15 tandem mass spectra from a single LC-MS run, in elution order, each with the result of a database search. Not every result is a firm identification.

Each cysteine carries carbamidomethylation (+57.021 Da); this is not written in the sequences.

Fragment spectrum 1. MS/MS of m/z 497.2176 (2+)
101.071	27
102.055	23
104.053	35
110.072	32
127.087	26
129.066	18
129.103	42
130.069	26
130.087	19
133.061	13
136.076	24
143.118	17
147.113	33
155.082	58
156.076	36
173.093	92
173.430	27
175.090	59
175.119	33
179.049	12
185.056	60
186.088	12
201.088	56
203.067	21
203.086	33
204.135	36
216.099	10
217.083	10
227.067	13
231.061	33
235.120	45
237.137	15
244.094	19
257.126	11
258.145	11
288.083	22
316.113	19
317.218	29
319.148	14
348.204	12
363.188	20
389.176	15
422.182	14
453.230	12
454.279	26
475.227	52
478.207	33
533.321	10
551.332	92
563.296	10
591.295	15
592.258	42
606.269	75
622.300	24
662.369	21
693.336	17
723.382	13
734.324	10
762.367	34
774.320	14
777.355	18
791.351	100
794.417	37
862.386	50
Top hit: DDGLNDSEK as its M+1 isotope, good, 85%
Modifications: none; Elemental formula: C38H61N11O20; Matched intensity: 16%; Neutral mass: 992.421 Da (M+1 peak); Residues whose order the peaks leave open: N5-D6, S7-E8
Fragment assignments:
| m/z | ion |
|---|---|
| 102.055 | Imm-E |
| 129.103 | y1-H2O |
| 130.087 | y1-NH3 |
| 147.113 | y1 |
| 203.067 | a2 |
| 231.061 | b2 |
| 258.145 | y2-H2O |
| 288.083 | b3 |
| 363.188 | y3 |
| 592.258 | y5 |
| 762.367 | y7 |

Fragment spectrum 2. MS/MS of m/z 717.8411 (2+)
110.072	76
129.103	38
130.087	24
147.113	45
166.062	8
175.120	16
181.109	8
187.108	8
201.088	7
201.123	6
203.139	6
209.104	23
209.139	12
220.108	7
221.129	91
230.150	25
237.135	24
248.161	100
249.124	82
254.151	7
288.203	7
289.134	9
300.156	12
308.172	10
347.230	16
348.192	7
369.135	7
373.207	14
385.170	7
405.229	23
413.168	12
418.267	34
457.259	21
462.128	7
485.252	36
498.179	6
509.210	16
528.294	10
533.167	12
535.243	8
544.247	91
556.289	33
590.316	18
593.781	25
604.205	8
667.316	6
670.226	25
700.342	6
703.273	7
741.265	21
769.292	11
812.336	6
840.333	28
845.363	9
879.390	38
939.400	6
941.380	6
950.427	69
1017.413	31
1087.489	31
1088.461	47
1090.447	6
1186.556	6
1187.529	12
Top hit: TFVHACEGDAVTK, firm, 99%
Modifications: only the fixed ones; Elemental formula: C61H95N17O21S; Matched intensity: 77%; Neutral mass: 1433.668 Da; Cleavage: one end was not made by the enzyme; Residues whose order the peaks leave open: C6-E7, G8-D9
Fragment assignments:
| m/z | ion |
|---|---|
| 110.072 | Imm-H |
| 129.103 | y1-H2O |
| 130.087 | y1-NH3 |
| 147.113 | y1 |
| 181.109 | internal HA-CO |
| 201.123 | internal VT |
| 209.104 | internal HA |
| 209.139 | internal VH-CO |
| 221.129 | a2 |
| 230.150 | y2-H2O |
| 237.135 | internal VH |
| 248.161 | y2 |
| 249.124 | b2 |
| 308.172 | internal VHA |
| 347.230 | y3 |
| 348.192 | b3 |
| 369.135 | internal HAC |
| 418.267 | y4 |
| 457.259 | a4 |
| 462.128 | internal CEGD |
| 485.252 | b4 |
| 498.179 | internal HACE |
| 509.210 | b9²⁺ |
| 528.294 | a5 |
| 535.243 | y10-H2O²⁺ |
| 544.247 | y10²⁺ |
| 556.289 | b5 |
| 590.316 | y6 |
| 593.781 | y11²⁺ |
| 667.316 | y12²⁺ |
| 845.363 | b7 |
| 879.390 | y8 |
| 950.427 | y9 |
| 1017.413 | b9 |
| 1087.489 | y10 |
| 1186.556 | y11 |
| 1187.529 | b11 |

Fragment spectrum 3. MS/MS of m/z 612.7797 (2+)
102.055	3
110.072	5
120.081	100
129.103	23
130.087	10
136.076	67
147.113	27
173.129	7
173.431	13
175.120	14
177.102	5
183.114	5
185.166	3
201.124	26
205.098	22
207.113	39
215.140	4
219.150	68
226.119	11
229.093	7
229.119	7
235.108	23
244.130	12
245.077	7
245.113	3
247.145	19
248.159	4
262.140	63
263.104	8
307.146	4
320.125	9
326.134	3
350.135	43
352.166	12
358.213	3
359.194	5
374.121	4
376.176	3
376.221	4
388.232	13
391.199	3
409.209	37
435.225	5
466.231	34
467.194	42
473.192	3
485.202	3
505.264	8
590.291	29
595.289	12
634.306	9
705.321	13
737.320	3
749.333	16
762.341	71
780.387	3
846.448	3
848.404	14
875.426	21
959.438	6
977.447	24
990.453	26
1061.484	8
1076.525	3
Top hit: YADIGDSDNVR, firm, 99%
Modifications: none; Elemental formula: C50H77N15O21; Matched intensity: 33%; Neutral mass: 1223.545 Da; Cleavage: one end was not made by the enzyme; Residues whose order the peaks leave open: S7-D8, N9-V10
Fragment assignments:
| m/z | ion |
|---|---|
| 136.076 | Imm-Y |
| 175.120 | y1 |
| 207.113 | a2 |
| 235.108 | b2 |
| 350.135 | b3 |
| 388.232 | y3 |
| 590.291 | y5 |
| 705.321 | y6 |
| 762.341 | y7 |
| 875.426 | y8 |
| 990.453 | y9 |
| 1061.484 | y10 |

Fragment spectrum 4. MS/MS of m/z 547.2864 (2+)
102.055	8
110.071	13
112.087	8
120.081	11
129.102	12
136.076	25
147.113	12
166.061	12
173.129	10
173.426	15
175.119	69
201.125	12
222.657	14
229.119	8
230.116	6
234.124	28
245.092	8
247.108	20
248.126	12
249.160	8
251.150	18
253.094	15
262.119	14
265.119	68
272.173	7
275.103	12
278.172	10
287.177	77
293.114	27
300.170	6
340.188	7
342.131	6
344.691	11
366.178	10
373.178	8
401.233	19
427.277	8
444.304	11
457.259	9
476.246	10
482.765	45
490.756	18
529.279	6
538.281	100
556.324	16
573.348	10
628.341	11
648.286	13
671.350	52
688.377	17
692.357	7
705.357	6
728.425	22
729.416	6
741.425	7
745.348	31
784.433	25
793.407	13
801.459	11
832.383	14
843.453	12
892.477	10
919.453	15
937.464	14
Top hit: EYIDEIRR, firm, 99%
Modifications: none; Elemental formula: C47H76N14O16; Matched intensity: 60%; Neutral mass: 1092.558 Da; Cleavage: one end was not made by the enzyme; Residues whose order the peaks leave open: I6-R7
Fragment assignments:
| m/z | ion |
|---|---|
| 102.055 | a1 |
| 112.087 | Imm-R-NH3 |
| 136.076 | Imm-Y |
| 175.119 | y1 |
| 201.125 | internal ID-CO |
| 229.119 | internal ID |
| 265.119 | a2 |
| 275.103 | b2-H2O |
| 278.172 | y4-H2O²⁺ |
| 287.177 | y4²⁺ |
| 293.114 | b2 |
| 344.691 | y5²⁺ |
| 401.233 | y6²⁺ |
| 427.277 | y3-NH3 |
| 444.304 | y3 |
| 482.765 | y7²⁺ |
| 538.281 | prec-H2O²⁺ |
| 556.324 | y4-NH3 |
| 573.348 | y4 |
| 671.350 | y5-NH3 |
| 688.377 | y5 |
| 745.348 | b6-H2O |
| 784.433 | y6-NH3 |
| 801.459 | y6 |
| 919.453 | b7 |

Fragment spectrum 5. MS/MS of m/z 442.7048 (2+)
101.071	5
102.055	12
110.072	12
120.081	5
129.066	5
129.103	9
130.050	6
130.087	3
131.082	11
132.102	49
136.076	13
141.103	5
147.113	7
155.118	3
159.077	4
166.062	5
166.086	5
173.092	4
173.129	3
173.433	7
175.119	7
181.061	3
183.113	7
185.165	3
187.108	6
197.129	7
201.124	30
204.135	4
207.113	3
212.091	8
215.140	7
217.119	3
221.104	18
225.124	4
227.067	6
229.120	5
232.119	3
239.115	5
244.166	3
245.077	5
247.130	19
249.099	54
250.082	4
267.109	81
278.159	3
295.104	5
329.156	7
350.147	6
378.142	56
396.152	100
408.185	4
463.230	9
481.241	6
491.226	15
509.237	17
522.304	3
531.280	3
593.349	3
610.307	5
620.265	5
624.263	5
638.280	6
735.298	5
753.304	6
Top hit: EHEIEDI, firm, 98%
Modifications: none; Elemental formula: C37H57N9O16; Matched intensity: 63%; Neutral mass: 883.395 Da; Cleavage: one end was not made by the enzyme; Residues whose order the peaks leave open: E1-H2
Fragment assignments:
| m/z | ion |
|---|---|
| 102.055 | a1 |
| 110.072 | Imm-H |
| 132.102 | y1 |
| 227.067 | internal ED-H2O |
| 229.120 | y2-H2O |
| 239.115 | a2 |
| 245.077 | internal ED |
| 247.130 | y2 |
| 249.099 | b2-H2O |
| 267.109 | b2 |
| 378.142 | b3-H2O |
| 396.152 | b3 |
| 481.241 | a4 |
| 491.226 | b4-H2O |
| 509.237 | b4 |
| 620.265 | b5-H2O |
| 638.280 | b5 |
| 735.298 | b6-H2O |
| 753.304 | b6 |

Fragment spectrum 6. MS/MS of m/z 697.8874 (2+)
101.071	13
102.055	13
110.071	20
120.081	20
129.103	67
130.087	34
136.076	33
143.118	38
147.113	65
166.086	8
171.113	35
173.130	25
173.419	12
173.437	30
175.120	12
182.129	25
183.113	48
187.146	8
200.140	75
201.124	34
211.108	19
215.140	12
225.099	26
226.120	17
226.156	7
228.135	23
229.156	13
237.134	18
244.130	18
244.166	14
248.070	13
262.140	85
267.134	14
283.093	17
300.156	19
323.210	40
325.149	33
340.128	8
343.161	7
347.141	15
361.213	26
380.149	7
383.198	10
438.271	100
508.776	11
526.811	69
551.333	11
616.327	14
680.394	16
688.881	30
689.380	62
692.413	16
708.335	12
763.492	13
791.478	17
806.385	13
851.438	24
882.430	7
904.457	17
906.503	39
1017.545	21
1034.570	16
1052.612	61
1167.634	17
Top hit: QVDPERPVLVDK, fair, 80%
Neutral mass: 1393.760 Da
Fragment assignments:
| m/z | ion |
|---|---|
| 101.071 | a1 |
| 102.055 | Imm-E |
| 129.103 | y1-H2O |
| 130.087 | y1-NH3 |
| 147.113 | y1 |
| 200.140 | a2 |
| 211.108 | b2-NH3 |
| 228.135 | b2 |
| 244.130 | y2-H2O |
| 262.140 | y2 |
| 325.149 | b3-H2O |
| 343.161 | b3 |
| 361.213 | y3 |
| 508.776 | b9-H2O²⁺ |
| 526.811 | y9²⁺ |
| 616.327 | b11-NH3²⁺ |
| 688.881 | prec-H2O²⁺ |
| 689.380 | prec-NH3²⁺ |
| 692.413 | internal PERPVL |
| 708.335 | b6-NH3 |
| 904.457 | b8-NH3 |
| 1017.545 | b9-NH3 |
| 1034.570 | b9 |
| 1052.612 | y9 |
| 1167.634 | y10 |

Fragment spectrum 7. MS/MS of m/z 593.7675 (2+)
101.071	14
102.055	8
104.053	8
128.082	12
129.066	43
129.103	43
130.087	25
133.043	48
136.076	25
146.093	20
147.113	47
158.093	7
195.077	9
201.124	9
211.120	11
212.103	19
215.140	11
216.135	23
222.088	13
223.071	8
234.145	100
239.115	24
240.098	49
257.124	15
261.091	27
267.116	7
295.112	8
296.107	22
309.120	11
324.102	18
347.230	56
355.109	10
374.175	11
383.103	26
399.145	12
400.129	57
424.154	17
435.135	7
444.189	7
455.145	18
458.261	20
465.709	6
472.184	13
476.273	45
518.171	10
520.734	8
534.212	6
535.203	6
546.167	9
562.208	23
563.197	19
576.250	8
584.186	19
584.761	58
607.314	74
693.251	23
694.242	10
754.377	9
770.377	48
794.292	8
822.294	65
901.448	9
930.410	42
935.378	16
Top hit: QQCYMELSK, firm, 99%
Modifications: only the fixed ones; Elemental formula: C49H79N13O17S2; Matched intensity: 79%; Neutral mass: 1185.520 Da; Cleavage: one end was not made by the enzyme; Residues whose order the peaks leave open: none
Fragment assignments:
| m/z | ion |
|---|---|
| 101.071 | a1 |
| 102.055 | Imm-E |
| 104.053 | Imm-M |
| 129.103 | y1-H2O |
| 130.087 | y1-NH3 |
| 133.043 | Imm-C(cam) |
| 136.076 | Imm-Y |
| 147.113 | y1 |
| 201.124 | internal LS |
| 216.135 | y2-H2O |
| 234.145 | y2 |
| 239.115 | b2-H2O |
| 240.098 | b2-NH3 |
| 257.124 | b2 |
| 261.091 | internal ME |
| 267.116 | internal YM-CO |
| 295.112 | internal YM |
| 296.107 | internal CY-CO |
| 324.102 | internal CY |
| 347.230 | y3 |
| 374.175 | internal MEL |
| 399.145 | b3-H2O |
| 400.129 | b3-NH3 |
| 424.154 | internal YME |
| 455.145 | internal CYM |
| 458.261 | y4-H2O |
| 465.709 | y7²⁺ |
| 476.273 | y4 |
| 520.734 | y8-H2O²⁺ |
| 562.208 | b4-H2O |
| 563.197 | b4-NH3 |
| 584.186 | internal CYME |
| 584.761 | prec-H2O²⁺ |
| 607.314 | y5 |
| 693.251 | b5-H2O |
| 770.377 | y6 |
| 822.294 | b6-H2O |
| 930.410 | y7 |
| 935.378 | b7-H2O |

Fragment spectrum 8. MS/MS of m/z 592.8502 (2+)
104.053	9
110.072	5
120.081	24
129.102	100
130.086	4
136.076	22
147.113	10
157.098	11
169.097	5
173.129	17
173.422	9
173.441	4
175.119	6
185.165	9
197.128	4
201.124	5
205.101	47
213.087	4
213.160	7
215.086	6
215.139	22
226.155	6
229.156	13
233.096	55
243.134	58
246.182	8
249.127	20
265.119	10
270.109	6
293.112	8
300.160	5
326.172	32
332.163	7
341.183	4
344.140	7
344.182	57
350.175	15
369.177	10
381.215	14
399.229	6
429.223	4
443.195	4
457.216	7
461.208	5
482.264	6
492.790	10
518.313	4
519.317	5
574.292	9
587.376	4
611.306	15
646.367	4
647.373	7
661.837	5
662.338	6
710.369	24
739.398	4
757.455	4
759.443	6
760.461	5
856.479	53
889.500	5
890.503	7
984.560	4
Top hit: SLKPGDVLEVK, fair, 65%
Neutral mass: 1183.686 Da
Fragment assignments:
| m/z | ion |
|---|---|
| 129.102 | y1-H2O |
| 130.086 | y1-NH3 |
| 147.113 | y1 |
| 173.129 | a2 |
| 201.124 | b2 |
| 229.156 | y2-NH3 |
| 246.182 | y2 |
| 492.790 | y9²⁺ |
| 587.376 | y5 |
| 856.479 | y8 |
| 984.560 | y9 |

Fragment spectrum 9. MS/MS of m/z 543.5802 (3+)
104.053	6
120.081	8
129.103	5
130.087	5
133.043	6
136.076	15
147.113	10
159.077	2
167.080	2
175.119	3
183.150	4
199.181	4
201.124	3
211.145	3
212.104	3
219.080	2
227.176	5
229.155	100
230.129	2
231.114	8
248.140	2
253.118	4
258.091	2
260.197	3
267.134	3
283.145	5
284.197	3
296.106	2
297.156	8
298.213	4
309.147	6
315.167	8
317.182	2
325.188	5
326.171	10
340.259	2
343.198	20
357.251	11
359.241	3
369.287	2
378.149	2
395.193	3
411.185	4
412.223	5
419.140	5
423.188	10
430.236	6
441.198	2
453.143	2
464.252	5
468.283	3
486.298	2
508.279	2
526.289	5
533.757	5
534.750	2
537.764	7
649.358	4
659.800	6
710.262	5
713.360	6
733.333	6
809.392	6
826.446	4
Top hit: YFEDERDAEDAIR, fair, 70%
Neutral mass: 1627.719 Da
Fragment assignments:
| m/z | ion |
|---|---|
| 120.081 | Imm-F |
| 136.076 | Imm-Y |
| 175.119 | y1 |
| 283.145 | a2 |
| 359.241 | y3 |
| 395.193 | y7²⁺ |
| 537.764 | y9²⁺ |
| 659.800 | y11²⁺ |
| 733.333 | y12²⁺ |

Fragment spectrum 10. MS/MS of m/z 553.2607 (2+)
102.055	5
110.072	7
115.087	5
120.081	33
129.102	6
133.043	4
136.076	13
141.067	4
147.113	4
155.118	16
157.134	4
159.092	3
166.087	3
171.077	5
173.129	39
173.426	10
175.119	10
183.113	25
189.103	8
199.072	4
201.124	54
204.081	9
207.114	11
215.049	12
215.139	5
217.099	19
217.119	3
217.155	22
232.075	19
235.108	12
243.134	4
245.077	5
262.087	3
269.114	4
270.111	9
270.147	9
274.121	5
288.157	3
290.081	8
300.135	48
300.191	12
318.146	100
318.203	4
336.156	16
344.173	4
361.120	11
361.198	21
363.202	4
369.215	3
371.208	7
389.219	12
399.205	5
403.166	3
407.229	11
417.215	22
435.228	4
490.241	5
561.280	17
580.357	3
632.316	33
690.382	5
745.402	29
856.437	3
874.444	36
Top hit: ACELAAEWR, firm, 99%
Modifications: only the fixed ones; Elemental formula: C47H72N14O15S; Matched intensity: 25%; Neutral mass: 1104.507 Da; Cleavage: one end was not made by the enzyme; Residues whose order the peaks leave open: A1-C2
Fragment assignments:
| m/z | ion |
|---|---|
| 102.055 | Imm-E |
| 133.043 | Imm-C(cam) |
| 159.092 | Imm-W |
| 175.119 | y1 |
| 204.081 | a2 |
| 232.075 | b2 |
| 344.173 | y2-NH3 |
| 361.120 | b3 |
| 361.198 | y2 |
| 403.166 | internal CEL |
| 490.241 | y3 |
| 561.280 | y4 |
| 632.316 | y5 |
| 745.402 | y6 |
| 856.437 | y7-H2O |
| 874.444 | y7 |

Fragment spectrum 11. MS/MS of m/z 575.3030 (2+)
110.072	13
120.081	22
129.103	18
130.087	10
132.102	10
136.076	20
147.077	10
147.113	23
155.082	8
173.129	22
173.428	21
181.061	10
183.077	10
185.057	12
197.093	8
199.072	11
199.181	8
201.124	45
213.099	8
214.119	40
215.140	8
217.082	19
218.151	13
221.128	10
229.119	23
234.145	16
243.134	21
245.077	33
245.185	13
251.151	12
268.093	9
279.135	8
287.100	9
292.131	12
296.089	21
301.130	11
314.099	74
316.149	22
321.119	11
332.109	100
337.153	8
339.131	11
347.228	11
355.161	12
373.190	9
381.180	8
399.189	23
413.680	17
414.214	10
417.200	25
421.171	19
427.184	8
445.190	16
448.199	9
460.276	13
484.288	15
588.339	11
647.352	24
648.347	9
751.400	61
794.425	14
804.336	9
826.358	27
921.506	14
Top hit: NNGIYQEIAK, firm, 99%
Modifications: none; Elemental formula: C50H80N14O17; Matched intensity: 20%; Neutral mass: 1148.591 Da; Cleavage: one end was not made by the enzyme; Residues whose order the peaks leave open: G3-I4, E7-I8
Fragment assignments:
| m/z | ion |
|---|---|
| 129.103 | y1-H2O |
| 130.087 | y1-NH3 |
| 136.076 | Imm-Y |
| 147.113 | y1 |
| 201.124 | y2-NH3 |
| 218.151 | y2 |
| 460.276 | y4 |
| 588.339 | y5 |
| 751.400 | y6 |
| 921.506 | y8 |

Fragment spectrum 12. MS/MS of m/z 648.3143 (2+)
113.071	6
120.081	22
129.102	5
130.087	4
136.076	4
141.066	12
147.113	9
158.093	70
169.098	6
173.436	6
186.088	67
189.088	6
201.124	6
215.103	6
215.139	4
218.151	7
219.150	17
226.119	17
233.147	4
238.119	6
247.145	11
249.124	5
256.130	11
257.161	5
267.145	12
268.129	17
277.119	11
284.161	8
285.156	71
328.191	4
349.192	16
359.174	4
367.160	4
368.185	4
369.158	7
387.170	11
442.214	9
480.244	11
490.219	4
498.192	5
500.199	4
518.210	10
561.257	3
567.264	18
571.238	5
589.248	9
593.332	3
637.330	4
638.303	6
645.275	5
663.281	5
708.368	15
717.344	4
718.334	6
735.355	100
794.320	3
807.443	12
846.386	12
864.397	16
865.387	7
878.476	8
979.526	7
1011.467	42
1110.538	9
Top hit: NAVFEPASMMAK, firm, 99%
Modifications: none; Elemental formula: C56H90N14O17S2; Matched intensity: 76%; Neutral mass: 1294.614 Da; Cleavage: one end was not made by the enzyme; Residues whose order the peaks leave open: N1-A2, S8-M9
Fragment assignments:
| m/z | ion |
|---|---|
| 120.081 | Imm-F |
| 129.102 | y1-H2O |
| 130.087 | y1-NH3 |
| 147.113 | y1 |
| 158.093 | a2 |
| 169.098 | internal PA |
| 186.088 | b2 |
| 201.124 | y2-NH3 |
| 218.151 | y2 |
| 219.150 | internal VF-CO |
| 238.119 | internal PAS-H2O |
| 247.145 | internal VF |
| 249.124 | internal FE-CO |
| 256.130 | internal PAS |
| 257.161 | a3 |
| 267.145 | b3-H2O |
| 268.129 | b3-NH3 |
| 277.119 | internal FE |
| 285.156 | b3 |
| 349.192 | y3 |
| 359.174 | y7-H2O²⁺ |
| 368.185 | y7²⁺ |
| 387.170 | internal PASM |
| 518.210 | internal PASMM |
| 567.264 | y5 |
| 589.248 | internal PASMMA |
| 638.303 | y6 |
| 717.344 | y7-H2O |
| 718.334 | y7-NH3 |
| 735.355 | y7 |
| 846.386 | y8-H2O |
| 864.397 | y8 |
| 1011.467 | y9 |
| 1110.538 | y10 |

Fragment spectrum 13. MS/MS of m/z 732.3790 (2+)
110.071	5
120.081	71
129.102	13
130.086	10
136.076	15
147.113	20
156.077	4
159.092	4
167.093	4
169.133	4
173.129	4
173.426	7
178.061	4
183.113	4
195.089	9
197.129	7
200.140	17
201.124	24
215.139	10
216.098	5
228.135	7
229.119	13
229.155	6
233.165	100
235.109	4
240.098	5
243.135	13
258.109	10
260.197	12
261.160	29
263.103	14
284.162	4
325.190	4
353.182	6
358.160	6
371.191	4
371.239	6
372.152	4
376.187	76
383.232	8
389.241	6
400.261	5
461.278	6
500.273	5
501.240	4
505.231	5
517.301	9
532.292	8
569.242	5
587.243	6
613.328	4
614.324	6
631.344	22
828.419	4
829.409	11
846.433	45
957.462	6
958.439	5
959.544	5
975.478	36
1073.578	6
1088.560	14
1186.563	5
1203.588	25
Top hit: LFDLENTNQELK, good, 90%
Modifications: none; Elemental formula: C64H102N16O23; Matched intensity: 78%; Neutral mass: 1462.743 Da; Cleavage: one end was not made by the enzyme; Residues whose order the peaks leave open: L1-F2, N6-T7
Fragment assignments:
| m/z | ion |
|---|---|
| 120.081 | Imm-F |
| 129.102 | y1-H2O |
| 130.086 | y1-NH3 |
| 147.113 | y1 |
| 201.124 | internal DL-CO |
| 215.139 | internal LE-CO |
| 216.098 | internal NT |
| 229.119 | internal DL |
| 233.165 | a2 |
| 235.109 | internal FD-CO |
| 240.098 | internal QE-H2O |
| 243.135 | internal LE |
| 258.109 | internal QE |
| 260.197 | y2 |
| 261.160 | b2 |
| 263.103 | internal FD |
| 353.182 | internal QEL-H2O |
| 358.160 | internal DLE |
| 371.191 | internal QEL |
| 372.152 | internal NQE |
| 376.187 | b3 |
| 389.241 | y3 |
| 500.273 | y4-NH3 |
| 505.231 | internal FDLE |
| 517.301 | y4 |
| 613.328 | y5-H2O |
| 631.344 | y5 |
| 828.419 | y7-H2O |
| 829.409 | y7-NH3 |
| 846.433 | y7 |
| 957.462 | y8-H2O |
| 975.478 | y8 |
| 1088.560 | y9 |
| 1186.563 | y10-NH3 |
| 1203.588 | y10 |

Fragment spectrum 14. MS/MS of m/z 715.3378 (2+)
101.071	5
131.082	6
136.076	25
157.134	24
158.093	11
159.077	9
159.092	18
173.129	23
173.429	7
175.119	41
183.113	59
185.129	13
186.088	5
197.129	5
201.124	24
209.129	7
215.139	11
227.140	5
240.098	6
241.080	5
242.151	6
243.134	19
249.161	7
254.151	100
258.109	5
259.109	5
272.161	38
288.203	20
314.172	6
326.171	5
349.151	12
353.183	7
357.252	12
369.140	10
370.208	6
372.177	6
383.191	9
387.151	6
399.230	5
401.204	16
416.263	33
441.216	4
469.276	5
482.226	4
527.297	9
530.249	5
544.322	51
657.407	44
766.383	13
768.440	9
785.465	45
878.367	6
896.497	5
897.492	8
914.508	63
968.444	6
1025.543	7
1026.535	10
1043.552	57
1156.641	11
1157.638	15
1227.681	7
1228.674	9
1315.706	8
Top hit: NAYLSDPVEYMK, speculative, 35%
Neutral mass: 1428.661 Da
Fragment assignments:
| m/z | ion |
|---|---|
| 136.076 | Imm-Y |
| 158.093 | a2 |
| 186.088 | b2 |
| 349.151 | b3 |
| 441.216 | y3 |
| 766.383 | y6 |
| 968.444 | y8 |

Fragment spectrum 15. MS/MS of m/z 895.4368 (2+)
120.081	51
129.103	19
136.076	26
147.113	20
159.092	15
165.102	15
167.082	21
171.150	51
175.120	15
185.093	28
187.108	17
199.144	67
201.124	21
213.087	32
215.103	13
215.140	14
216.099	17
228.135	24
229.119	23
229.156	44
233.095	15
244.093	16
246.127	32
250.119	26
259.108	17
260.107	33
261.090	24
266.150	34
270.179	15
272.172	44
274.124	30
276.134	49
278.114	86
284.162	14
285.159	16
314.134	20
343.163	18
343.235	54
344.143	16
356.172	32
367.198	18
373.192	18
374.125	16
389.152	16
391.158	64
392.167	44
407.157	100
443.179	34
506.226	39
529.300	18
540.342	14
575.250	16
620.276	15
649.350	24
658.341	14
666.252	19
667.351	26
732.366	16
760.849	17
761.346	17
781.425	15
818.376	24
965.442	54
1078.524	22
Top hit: VVAPDTEIFCEGEPVK, firm, 99%
Modifications: only the fixed ones; Elemental formula: C79H124N18O27S; Matched intensity: 30%; Neutral mass: 1788.859 Da; Cleavage: one end was not made by the enzyme; Residues whose order the peaks leave open: P4-E7, G12-E13, P14-V15
Fragment assignments:
| m/z | ion |
|---|---|
| 120.081 | Imm-F |
| 129.103 | y1-H2O |
| 147.113 | y1 |
| 171.150 | a2 |
| 199.144 | b2 |
| 229.156 | y2-NH3 |
| 270.179 | b3 |
| 314.134 | internal PDT |
| 343.235 | y3 |
| 443.179 | internal PDTE |
| 529.300 | y5 |
| 658.341 | y6 |
| 760.849 | y13²⁺ |
| 761.346 | y13²⁺ isotope |
| 818.376 | y7 |
| 965.442 | y8 |
| 1078.524 | y9 |

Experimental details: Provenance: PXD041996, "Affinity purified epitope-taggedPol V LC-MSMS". Organism of origin: Arabidopsis thaliana. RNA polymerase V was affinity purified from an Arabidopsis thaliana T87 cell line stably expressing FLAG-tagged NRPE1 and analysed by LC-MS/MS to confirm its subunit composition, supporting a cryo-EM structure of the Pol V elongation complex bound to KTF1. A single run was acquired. The proteins were cleaved with trypsin. Measured on Q Exactive (HCD).